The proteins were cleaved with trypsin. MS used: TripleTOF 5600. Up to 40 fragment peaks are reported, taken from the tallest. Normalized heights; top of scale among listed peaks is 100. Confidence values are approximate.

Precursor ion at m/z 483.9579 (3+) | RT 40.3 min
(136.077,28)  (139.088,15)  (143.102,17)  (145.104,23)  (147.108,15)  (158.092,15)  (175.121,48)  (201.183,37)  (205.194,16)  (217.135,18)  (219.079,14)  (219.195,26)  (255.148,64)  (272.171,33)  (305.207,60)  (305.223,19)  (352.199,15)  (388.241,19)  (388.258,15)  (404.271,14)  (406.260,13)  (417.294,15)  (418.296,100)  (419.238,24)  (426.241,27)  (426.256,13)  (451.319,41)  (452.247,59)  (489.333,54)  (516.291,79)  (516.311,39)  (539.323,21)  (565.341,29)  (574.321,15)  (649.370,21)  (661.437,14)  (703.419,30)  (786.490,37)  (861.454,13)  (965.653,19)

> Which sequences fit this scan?
[iTRAQ8plex]-M[Oxidation]LVVLLQGTR [probable]

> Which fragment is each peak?
158.092: y1-NH3+, 175.121: y1+, 452.247: b1+, 565.341: b2+, 574.321: y5+, 786.490: y7+

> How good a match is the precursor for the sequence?
The calculated m/z is 483.9637, so the error is -11.9 ppm.

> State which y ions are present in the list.
y1, y5 and y7.

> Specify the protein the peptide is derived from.
Annexin (ANXA6, A0ABI7Y8N5), residues 224 to 233.

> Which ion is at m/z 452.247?
Peak at m/z 452.247, assigned b1+: the first residue (M), charge 1+.